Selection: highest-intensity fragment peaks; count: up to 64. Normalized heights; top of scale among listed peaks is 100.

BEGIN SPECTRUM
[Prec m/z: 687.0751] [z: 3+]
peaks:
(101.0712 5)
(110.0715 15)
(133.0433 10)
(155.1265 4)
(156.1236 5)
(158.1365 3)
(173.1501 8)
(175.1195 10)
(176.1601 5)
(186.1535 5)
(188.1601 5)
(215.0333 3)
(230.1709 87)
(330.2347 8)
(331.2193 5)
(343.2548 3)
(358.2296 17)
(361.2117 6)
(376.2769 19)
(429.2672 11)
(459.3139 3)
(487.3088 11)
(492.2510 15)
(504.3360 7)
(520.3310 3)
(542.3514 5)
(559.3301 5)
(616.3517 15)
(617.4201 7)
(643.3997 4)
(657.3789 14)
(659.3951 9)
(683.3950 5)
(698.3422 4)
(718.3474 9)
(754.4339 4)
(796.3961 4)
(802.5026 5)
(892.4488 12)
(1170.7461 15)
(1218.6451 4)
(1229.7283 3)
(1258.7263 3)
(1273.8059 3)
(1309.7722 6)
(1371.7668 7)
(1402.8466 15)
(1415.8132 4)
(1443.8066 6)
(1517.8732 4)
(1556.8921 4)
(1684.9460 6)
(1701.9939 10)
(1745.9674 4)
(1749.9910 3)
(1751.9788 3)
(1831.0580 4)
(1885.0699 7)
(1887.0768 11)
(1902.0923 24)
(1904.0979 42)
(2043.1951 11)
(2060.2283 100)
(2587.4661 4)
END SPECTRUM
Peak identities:
mz,ion
101.0712,immonium Q
230.1709,tag ion
330.2347,a1
358.2296,b1
376.2769,y1
429.2672,b2
487.3088,y2-NH3
504.3360,y2
542.3514,b3
617.4201,y3
657.3789,b4
802.5026,y5
1273.8059,y7
1371.7668,b8
1402.8466,y8
1517.8732,y9
1701.9939,y11
Suggested sequence: [TMT6plex]-QAIDENK[TMT6plex]NALQK[TMT6plex]
Assignment confidence: 99%
Chemical formula: C81[13C]12H158N21[15N]3O27
Calculated monoisotopic mass: 2058.2042 Da
Cleavages seen: 10 of 11
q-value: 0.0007
Observed mass: 2058.203 Da
Order taken from the database: N6-K7

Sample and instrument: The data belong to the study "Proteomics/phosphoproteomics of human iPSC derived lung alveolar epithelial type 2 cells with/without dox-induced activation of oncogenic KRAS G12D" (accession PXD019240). The sample derives from Homo sapiens. The sample: strain: iPSC line with NKX2-1 GFP and SFTPC tdTomato reporters; material: iPSC-derived alveolar epithelial type 2 cells; genotype: doxycycline-inducible KRAS G12D in AAVS1; extract: whole proteome; tmt mix: doxycycline vs vehicle. The peptides result from digestion with trypsin. Instrument = Q Exactive HF-X. The software merged each recognised isotope cluster into one peak at charge 1.